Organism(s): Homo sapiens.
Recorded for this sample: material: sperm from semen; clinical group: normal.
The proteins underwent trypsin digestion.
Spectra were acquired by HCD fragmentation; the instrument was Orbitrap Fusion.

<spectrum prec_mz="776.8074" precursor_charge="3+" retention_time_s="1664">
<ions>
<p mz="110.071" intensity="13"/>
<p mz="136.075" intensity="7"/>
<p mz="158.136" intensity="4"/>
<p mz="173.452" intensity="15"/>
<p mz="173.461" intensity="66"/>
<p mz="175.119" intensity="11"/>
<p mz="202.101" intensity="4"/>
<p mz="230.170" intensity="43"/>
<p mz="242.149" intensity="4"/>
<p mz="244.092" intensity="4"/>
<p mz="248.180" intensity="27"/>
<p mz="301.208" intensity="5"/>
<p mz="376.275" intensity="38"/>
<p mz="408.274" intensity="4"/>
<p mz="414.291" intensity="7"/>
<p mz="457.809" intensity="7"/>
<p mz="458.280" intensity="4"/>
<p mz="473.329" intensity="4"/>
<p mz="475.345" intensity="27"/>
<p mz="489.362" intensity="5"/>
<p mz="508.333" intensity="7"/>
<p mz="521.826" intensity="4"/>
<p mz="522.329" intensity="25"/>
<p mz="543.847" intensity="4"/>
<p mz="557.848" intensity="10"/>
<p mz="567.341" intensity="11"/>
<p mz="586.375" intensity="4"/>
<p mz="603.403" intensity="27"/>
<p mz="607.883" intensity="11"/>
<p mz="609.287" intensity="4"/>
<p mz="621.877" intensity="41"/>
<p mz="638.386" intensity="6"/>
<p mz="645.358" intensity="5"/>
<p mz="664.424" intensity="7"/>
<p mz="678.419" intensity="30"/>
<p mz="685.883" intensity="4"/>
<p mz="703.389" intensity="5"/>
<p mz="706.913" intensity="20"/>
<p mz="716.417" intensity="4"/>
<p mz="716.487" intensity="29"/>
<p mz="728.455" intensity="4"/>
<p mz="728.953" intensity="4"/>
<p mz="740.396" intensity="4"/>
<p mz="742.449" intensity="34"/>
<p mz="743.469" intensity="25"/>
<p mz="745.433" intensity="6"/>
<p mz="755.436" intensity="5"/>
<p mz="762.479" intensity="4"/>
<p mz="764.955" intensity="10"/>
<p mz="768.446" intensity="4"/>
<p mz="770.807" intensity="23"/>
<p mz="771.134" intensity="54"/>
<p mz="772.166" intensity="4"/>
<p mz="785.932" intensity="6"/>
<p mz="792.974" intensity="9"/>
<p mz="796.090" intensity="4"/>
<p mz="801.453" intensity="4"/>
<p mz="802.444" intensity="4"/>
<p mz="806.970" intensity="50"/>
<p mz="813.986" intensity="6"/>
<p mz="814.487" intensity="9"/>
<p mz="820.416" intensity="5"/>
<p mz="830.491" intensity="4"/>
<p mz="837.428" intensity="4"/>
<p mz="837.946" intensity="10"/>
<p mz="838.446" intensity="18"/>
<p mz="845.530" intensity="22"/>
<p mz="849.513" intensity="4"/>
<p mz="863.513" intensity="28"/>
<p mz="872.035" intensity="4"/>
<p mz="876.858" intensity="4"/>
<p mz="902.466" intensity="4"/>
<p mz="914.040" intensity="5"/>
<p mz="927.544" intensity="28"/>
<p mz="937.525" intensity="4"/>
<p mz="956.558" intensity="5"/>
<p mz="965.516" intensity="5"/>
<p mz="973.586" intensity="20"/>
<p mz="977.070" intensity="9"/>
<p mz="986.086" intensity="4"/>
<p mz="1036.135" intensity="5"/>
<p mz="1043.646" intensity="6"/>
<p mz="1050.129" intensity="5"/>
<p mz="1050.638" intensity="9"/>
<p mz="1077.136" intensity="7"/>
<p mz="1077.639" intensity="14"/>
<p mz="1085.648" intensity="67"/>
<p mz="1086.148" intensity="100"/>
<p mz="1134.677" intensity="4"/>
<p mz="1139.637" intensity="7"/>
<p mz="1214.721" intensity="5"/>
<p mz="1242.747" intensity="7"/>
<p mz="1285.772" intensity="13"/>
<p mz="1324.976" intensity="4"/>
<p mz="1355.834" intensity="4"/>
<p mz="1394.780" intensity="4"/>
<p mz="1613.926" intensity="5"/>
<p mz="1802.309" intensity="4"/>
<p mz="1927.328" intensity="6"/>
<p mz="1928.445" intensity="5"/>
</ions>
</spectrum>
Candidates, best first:
1. [+229.1629]-K[+100.0160]K[+229.1629]VEAQLQELQVK[+229.1629] (90%)
Modifications: a TMT 6/10/11-plex tag on the N-terminus, succinylation on K1, a TMT 6/10/11-plex tag on K2 and a TMT 6/10/11-plex tag on K13; Chemical formula: C96[13C]12H185N22[15N]3O30; Calculated monoisotopic mass: 2327.4033 Da; Mass error: -1.2 ppm; Bond coverage: 12 of 12; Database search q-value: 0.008; Organism: Homo sapiens
Peak labels: 771.134 is p-NH3+++, 806.970 is b9++, 230.170 is whole tag, 621.877 is b6++, 376.275 is y1+, 742.449 is b8++, 678.419 is b7++, 716.487 is y4+, 927.544 is b11++, 863.513 is b10++, 603.403 is y3+, 475.345 is y2+, 522.329 is b4++, 770.807 is p-H2O+++, 845.530 is y5+, 973.586 is y6+, 1285.772 is y9+, 557.848 is b5++, 977.070 is b12++, 1242.747 is b6+, 457.809 is b3++, 1043.646 is b4+, 1214.721 is y8+, 956.558 is y6-NH3+, 1355.834 is b7+, 586.375 is y3-NH3+, 408.274 is b2++, 242.149 is internal QL, 458.280 is b1+